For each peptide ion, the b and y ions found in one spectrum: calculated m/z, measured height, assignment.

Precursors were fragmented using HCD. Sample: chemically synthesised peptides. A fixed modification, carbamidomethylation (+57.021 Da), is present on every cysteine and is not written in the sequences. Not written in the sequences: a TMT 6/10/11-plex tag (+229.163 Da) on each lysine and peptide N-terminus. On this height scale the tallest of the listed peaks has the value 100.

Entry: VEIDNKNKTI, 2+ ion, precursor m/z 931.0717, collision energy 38
329.24 : 74 (b1), 458.28 : 89 (b2), 571.37 : 20 (b3), 579.35 : 8 (b6++), 588.38 : 99 (y6++), 590.41 : 27 (y3), 636.37 : 12 (b7++), 645.89 : 10 (y7++), 686.39 : 100 (b4), 702.43 : 28 (y8++),
704.45 : 33 (y4), 766.96 : 10 (y9++), 800.44 : 21 (b5), 815.00 : 41 (b8++), 865.52 : 26 (b9++), 1061.71 : 14 (y5), 1157.69 : 18 (b6), 1175.75 : 65 (y6), 1290.78 : 20 (y7), 1403.86 : 25 (y8),
1532.90 : 17 (y9)

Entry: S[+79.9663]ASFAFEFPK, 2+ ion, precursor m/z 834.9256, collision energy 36
376.28 : 24 (y1), 397.17 : 11 (b1), 473.33 : 100 (y2), 620.40 : 21 (y3), 702.31 : 1 (b4), 749.44 : 9 (y4), 773.34 : 4 (b5), 896.51 : 7 (y5), 920.41 : 1 (b6), 967.55 : 6 (y6),
1049.45 : 2 (b7), 1114.61 : 2 (y7), 1201.65 : 2 (y8), 1272.68 : 2 (y9)

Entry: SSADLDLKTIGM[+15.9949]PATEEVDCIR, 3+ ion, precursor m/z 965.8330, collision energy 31
448.23 : 75 (y3), 590.30 : 50 (b4), 644.88 : 50 (b8++), 695.40 : 50 (b9++), 751.95 : 75 (b10++), 780.46 : 50 (b11++), 818.41 : 100 (b6), 853.97 : 50 (b12++), 1039.54 : 50 (y16++), 1189.55 : 75 (y10)

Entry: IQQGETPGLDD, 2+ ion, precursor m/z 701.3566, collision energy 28
134.04 : 1 (y1), 249.07 : 9 (y2), 343.25 : 2 (b1), 362.16 : 3 (y3), 419.18 : 1 (y4), 471.31 : 4 (b2), 516.23 : 89 (y5), 599.37 : 5 (b3), 617.28 : 9 (y6), 656.39 : 3 (b4),
785.44 : 30 (b5), 886.48 : 100 (b6), 1040.56 : 13 (b8), 1153.64 : 6 (b9)

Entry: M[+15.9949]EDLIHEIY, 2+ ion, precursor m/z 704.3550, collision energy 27
182.08 : 2 (y1), 492.75 : 30 (b6++), 557.28 : 100 (b7++), 561.27 : 8 (y4), 613.82 : 36 (b8++), 621.28 : 4 (b3), 734.36 : 6 (b4), 847.44 : 23 (b5), 984.50 : 3 (b6)

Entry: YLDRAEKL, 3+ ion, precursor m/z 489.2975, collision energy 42
132.10 : 14 (y1), 389.23 : 24 (b4++), 393.23 : 84 (b1), 423.27 : 65 (y5++), 480.79 : 12 (y6++), 489.36 : 82 (y2), 506.32 : 64 (b2), 537.33 : 18 (y7++), 618.40 : 43 (y3), 621.34 : 100 (b3),
689.44 : 60 (y4), 977.53 : 11 (b6)

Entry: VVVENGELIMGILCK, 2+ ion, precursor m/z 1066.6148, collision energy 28
329.24 : 94 (b1), 376.28 : 66 (y1), 428.31 : 86 (b2), 527.38 : 72 (b3), 536.31 : 62 (y2), 649.39 : 70 (y3), 656.42 : 68 (b4), 762.47 : 16 (y4), 770.46 : 35 (b5), 819.50 : 87 (y5),
827.48 : 14 (b6), 950.54 : 100 (y6), 956.53 : 65 (b7), 1063.62 : 51 (y7), 1069.61 : 66 (b8), 1176.70 : 38 (y8), 1182.69 : 79 (b9), 1305.75 : 12 (y9), 1313.73 : 36 (b10), 1362.77 : 37 (y10),
1370.76 : 26 (b11), 1476.81 : 39 (y11), 1483.84 : 30 (b12), 1596.92 : 16 (b13), 1605.85 : 39 (y12), 1704.92 : 37 (y13), 1756.95 : 9 (b14), 1803.99 : 33 (y14)

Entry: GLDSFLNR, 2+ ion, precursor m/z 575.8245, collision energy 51
175.12 : 43 (y1), 287.19 : 21 (b1), 289.16 : 7 (y2), 400.28 : 14 (b2), 402.25 : 3 (y3), 515.30 : 100 (b3), 549.31 : 2 (y4), 602.33 : 43 (b4), 636.35 : 18 (y5), 749.40 : 6 (b5),
751.37 : 1 (y6)

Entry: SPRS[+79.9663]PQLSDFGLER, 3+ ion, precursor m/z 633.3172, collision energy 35
175.12 : 66 (y1), 285.68 : 47 (b3++), 304.16 : 9 (y2), 317.20 : 20 (b1), 368.68 : 4 (y6++), 369.18 : 100 (b4++), 417.25 : 2 (y3), 474.27 : 11 (y4), 481.74 : 25 (b6++), 538.28 : 13 (b7++),
570.36 : 4 (b3), 581.30 : 14 (y10++), 621.34 : 90 (y5), 639.31 : 25 (b9++), 736.36 : 11 (y6), 741.35 : 14 (b11++), 797.90 : 5 (b12++), 823.39 : 46 (y7), 862.42 : 3 (b13++), 936.48 : 23 (y8),
1064.54 : 4 (y9), 1161.59 : 59 (y10), 1162.58 : 34 (b8)

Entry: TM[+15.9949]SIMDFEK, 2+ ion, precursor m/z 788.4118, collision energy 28
331.22 : 32 (b1), 376.28 : 60 (y1), 478.25 : 7 (b2), 505.32 : 13 (y2), 565.29 : 7 (b3), 652.39 : 100 (y3), 678.37 : 12 (b4), 767.41 : 23 (y4), 809.41 : 12 (b5), 898.45 : 21 (y5),
924.44 : 34 (b6), 1011.54 : 6 (y6), 1071.51 : 11 (b7), 1098.57 : 8 (y7), 1200.55 : 8 (b8), 1245.61 : 6 (y8)

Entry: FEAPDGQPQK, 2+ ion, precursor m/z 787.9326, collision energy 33
376.28 : 37 (y1), 377.24 : 29 (b1), 499.78 : 3 (y7++), 504.33 : 4 (y2), 506.28 : 74 (b2), 535.30 : 2 (y8++), 577.32 : 61 (b3), 601.39 : 100 (y3), 674.37 : 2 (b4), 729.45 : 3 (y4),
786.47 : 48 (y5), 789.40 : 47 (b5), 846.42 : 6 (b6), 901.49 : 3 (y6), 974.48 : 26 (b7), 998.55 : 29 (y7), 1069.58 : 11 (y8), 1198.63 : 6 (y9), 1199.59 : 5 (b9)

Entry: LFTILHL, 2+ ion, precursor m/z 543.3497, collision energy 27
269.16 : 78 (y2), 343.25 : 4 (b1), 382.24 : 10 (y3), 477.80 : 79 (b6++), 490.32 : 3 (b2), 591.37 : 14 (b3), 704.45 : 43 (b4), 817.54 : 100 (b5)

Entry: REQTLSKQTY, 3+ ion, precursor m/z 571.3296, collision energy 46
182.08 : 76 (y1), 193.64 : 36 (b1++), 258.16 : 29 (b2++), 283.13 : 22 (y2), 322.19 : 14 (b3++), 372.71 : 22 (b4++), 386.27 : 43 (b1), 429.26 : 13 (b5++), 472.77 : 19 (b6++), 515.31 : 100 (b2),
651.40 : 16 (b7++), 744.42 : 33 (b4), 768.45 : 29 (y4), 855.48 : 44 (y5), 857.50 : 27 (b5), 944.54 : 74 (b6)

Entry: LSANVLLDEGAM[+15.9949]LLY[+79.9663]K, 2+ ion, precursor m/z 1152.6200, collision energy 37
343.25 : 50 (b1), 376.28 : 82 (y1), 430.29 : 45 (b2), 501.32 : 34 (b3), 615.37 : 100 (b4), 619.31 : 55 (y2), 714.43 : 96 (b5), 732.39 : 34 (y3), 827.52 : 96 (b6), 845.47 : 26 (y4),
940.60 : 42 (b7), 992.51 : 7 (y5), 1055.63 : 67 (b8), 1184.67 : 24 (b9), 1241.69 : 10 (b10), 1249.61 : 4 (y8), 1312.73 : 20 (b11), 1459.77 : 5 (b12), 1477.72 : 7 (y10)